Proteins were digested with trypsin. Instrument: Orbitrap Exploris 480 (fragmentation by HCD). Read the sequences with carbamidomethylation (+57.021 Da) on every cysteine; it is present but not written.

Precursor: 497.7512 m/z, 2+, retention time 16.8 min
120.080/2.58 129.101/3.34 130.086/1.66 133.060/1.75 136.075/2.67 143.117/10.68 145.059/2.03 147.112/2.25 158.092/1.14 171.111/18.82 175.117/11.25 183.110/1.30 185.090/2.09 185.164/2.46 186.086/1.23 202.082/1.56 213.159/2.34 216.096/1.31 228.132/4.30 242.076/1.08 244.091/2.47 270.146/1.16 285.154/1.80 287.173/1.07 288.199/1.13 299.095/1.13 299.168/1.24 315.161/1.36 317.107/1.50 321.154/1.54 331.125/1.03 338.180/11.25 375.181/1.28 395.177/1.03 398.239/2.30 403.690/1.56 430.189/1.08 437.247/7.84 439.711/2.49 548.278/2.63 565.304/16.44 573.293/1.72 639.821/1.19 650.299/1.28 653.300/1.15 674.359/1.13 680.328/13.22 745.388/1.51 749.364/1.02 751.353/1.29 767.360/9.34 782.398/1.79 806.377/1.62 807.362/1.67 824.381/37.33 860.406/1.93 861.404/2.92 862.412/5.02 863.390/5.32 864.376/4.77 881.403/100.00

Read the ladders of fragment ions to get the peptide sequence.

The precursor appears at m/z 497.7512 with charge 2+; its neutral mass is 993.488 Da.

y ions, from the C-terminus, starting at water plus a proton (19.018):
y1 175.117: +156.099 = R
y2 338.180: +163.063 = Y
y3 437.247: +99.067 = V
y4 565.304: +128.057 = Q
y5 680.328: +115.024 = D
y6 767.360: +87.032 = S
y7 824.381: +57.021 = G
y8 881.403: +57.022 = G
Mass difference, last y ion to MH+: 113.09 = L/I

With a proton (1.007) as the starting point, the b ladder from the N-terminus reads:
b2 171.111: +170.104 = a gap that fits A + V, or G + L/I (order open)
b3 228.132: +57.021 = G
b4 315.161: +87.029 = S
b5 430.189: +115.028 = D

For the matched peptide, LGGSDQVYR, the calculated mass is 993.488 Da. Note that the steps do not separate L from I.

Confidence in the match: 0.99
Ion assignments: y1 175.12; y2 338.18; y3 437.25; y4 565.30; y5 680.33; y6 767.36; y7 824.38; y8 881.40; b2 171.11; b3 228.13; b4 315.16; b5 430.19; y1-NH3 158.09; y2-NH3 321.15; y4-NH3 548.28; y6-H2O++ 375.18; y7-H2O 806.38; y7-NH3 807.36; y7-H2O++ 403.69; y8-H2O 863.39; y8-NH3 864.38; a2 143.12; internal GS 145.06; internal GGS 202.08; internal DQ-CO 216.10; internal DQ 244.09; internal GGSD 317.11; imm(Y) 136.08